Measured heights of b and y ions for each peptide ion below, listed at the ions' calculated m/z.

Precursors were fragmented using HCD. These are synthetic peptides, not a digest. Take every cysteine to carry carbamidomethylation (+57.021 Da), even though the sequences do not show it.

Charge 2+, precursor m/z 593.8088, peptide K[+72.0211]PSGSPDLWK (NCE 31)
147.113 [999] y1,
298.176 [566] b2,
333.192 [437] y2,
371.174 [151] b7++,
385.208 [353] b3,
442.230 [160] b4,
446.276 [257] y3,
493.751 [925] y9++,
626.314 [171] b6,
658.356 [513] y5,
741.341 [310] b7,
745.388 [430] y6,
802.409 [251] y7,
854.425 [97] b8,
889.441 [500] y8,
986.494 [656] y9,
1040.505 [71] b9

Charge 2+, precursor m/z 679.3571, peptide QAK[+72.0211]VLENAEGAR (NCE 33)
175.119 [250] y1,
200.103 [25] b2,
303.178 [119] y3,
432.220 [77] y4,
503.257 [45] y5,
617.300 [298] y6,
746.343 [538] y7,
859.427 [999] y8,
958.495 [379] y9,
1229.648 [43] y11

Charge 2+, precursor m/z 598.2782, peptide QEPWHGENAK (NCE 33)
147.113 [999] y1,
218.150 [194] y2,
258.108 [182] b2,
332.193 [544] y3,
461.235 [265] y4,
518.257 [962] y5,
541.241 [161] b4

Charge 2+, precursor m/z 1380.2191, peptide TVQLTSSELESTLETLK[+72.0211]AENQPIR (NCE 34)
175.119 [999] y1,
201.123 [553] b2,
329.182 [692] b3,
385.256 [776] y3,
442.266 [327] b4,
627.357 [330] y5,
756.400 [483] y6,
827.437 [738] y7,
1027.553 [685] y8,
1370.727 [240] y11,
1671.891 [301] y14

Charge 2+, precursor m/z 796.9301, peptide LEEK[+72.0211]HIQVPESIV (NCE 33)
118.086 [11] y1,
231.170 [71] y2,
243.134 [47] b2,
318.202 [20] y3,
372.177 [14] b3,
411.721 [7] b6++,
447.245 [5] y4,
475.751 [77] b7++,
511.287 [27] y9++,
525.285 [41] b8++,
544.298 [223] y5,
572.293 [35] b4,
573.811 [18] b9++,
638.333 [9] b10++,
643.366 [22] y6,
681.849 [22] b11++,
709.352 [240] b5,
822.436 [280] b6,
950.494 [555] b7,
1021.568 [119] y9,
1049.563 [999] b8,
1146.615 [7] b9,
1275.658 [44] b10,
1362.690 [48] b11

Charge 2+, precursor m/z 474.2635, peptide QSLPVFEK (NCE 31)
147.113 [479] y1,
216.098 [125] b2,
276.155 [158] y2,
310.176 [330] y5++,
329.182 [119] b3,
366.718 [10] y6++,
423.224 [341] y3,
522.292 [194] y4,
525.303 [23] b5,
619.345 [999] y5,
732.429 [171] y6,
819.461 [84] y7

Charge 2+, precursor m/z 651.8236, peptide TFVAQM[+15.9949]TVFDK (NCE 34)
147.113 [154] y1,
249.123 [60] b2,
262.140 [343] y2,
348.192 [9] b3,
409.208 [260] y3,
478.231 [31] y8++,
609.324 [999] y5

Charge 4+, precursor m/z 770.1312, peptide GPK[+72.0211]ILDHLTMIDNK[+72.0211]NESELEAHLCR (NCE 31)
155.081 [301] b2,
175.119 [999] y1,
328.668 [443] y5++,
343.171 [30] y8+++,
355.198 [537] b3,
372.182 [389] y9+++,
417.229 [450] b7++,
468.282 [142] b4,
473.771 [99] b8++,
524.295 [320] b9++,
557.769 [141] y9++,
581.366 [134] b5,
646.358 [96] b11++,
703.871 [54] b12++,
727.356 [139] b18+++,
760.893 [76] b13++,
833.452 [269] b7,
860.951 [30] b14++,
877.430 [35] b22+++,
893.905 [41] y14++,
898.456 [97] y7,
917.972 [69] b15++,
946.536 [66] b8,
1027.499 [64] y8,
1047.583 [167] b9,
1178.624 [258] b10,
1291.708 [100] b11,
1362.160 [14] y22++,
1406.735 [14] b12,
1520.778 [101] b13,
1720.894 [20] b14

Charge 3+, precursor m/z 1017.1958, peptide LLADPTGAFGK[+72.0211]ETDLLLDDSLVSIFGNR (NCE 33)
175.119 [474] y1,
227.175 [329] b2,
289.162 [309] y2,
298.213 [85] b3,
346.183 [301] y3,
347.188 [35] y6++,
413.239 [226] b4,
493.252 [611] y4,
510.292 [26] b5,
554.293 [38] y10++,
572.306 [66] b11++,
606.336 [234] y5,
611.340 [80] b6,
636.827 [21] b12++,
668.349 [89] y12++,
668.361 [89] b7,
693.368 [999] y6,
739.398 [361] b8,
744.864 [46] b14++,
792.436 [664] y7,
801.406 [34] b15++,
886.467 [267] b9,
905.520 [233] y8,
943.488 [66] b10,
992.552 [303] y9,
1107.579 [289] y10,
1143.604 [226] b11,
1222.606 [613] y11,
1222.626 [613] b23++,
1272.647 [77] b12,
1335.690 [482] y12,
1448.774 [140] y13,
1488.722 [253] b14,
1601.806 [112] b15,
1714.890 [48] b16

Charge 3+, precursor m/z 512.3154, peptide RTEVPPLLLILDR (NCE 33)
175.119 [302] y1,
243.637 [28] b4++,
290.146 [60] y2,
292.164 [397] b5++,
340.690 [101] b6++,
387.199 [143] b3,
403.230 [362] y3,
453.774 [36] b8++,
476.813 [26] y8++,
486.267 [999] b4,
516.314 [585] y4,
525.340 [47] y9++,
583.320 [42] b5,
629.398 [574] y5,
742.482 [368] y6,
793.457 [660] b7,
855.566 [89] y7,
906.541 [315] b8,
952.619 [115] y8,
1019.625 [64] b9

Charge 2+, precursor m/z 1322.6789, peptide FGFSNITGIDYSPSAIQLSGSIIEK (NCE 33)
147.113 [151] y1,
205.097 [173] b2,
276.155 [179] y2,
352.166 [128] b3,
389.239 [218] y3,
502.324 [125] y4,
553.241 [226] b5,
589.356 [102] y5,
646.377 [270] y6,
666.325 [367] b6,
733.409 [458] y7,
767.372 [92] b7,
824.394 [148] b8,
846.493 [409] y8,
937.478 [145] b9,
974.552 [339] y9,
1087.636 [187] y10,
1158.673 [143] y11,
1342.758 [999] y13,
1429.790 [452] y14,
1592.853 [280] y15,
1707.880 [385] y16,
1877.985 [189] y18,
1979.033 [199] y19

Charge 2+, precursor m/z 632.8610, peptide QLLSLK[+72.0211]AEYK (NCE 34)
147.113 [206] y1,
242.150 [267] b2,
310.176 [440] y2,
355.234 [135] b3,
355.690 [10] y5++,
412.232 [38] y6++,
439.219 [160] y3,
442.266 [9] b4,
455.748 [11] y7++,
510.256 [441] y4,
710.372 [586] y5,
823.456 [357] y6,
910.488 [999] y7,
1023.572 [743] y8,
1136.656 [76] y9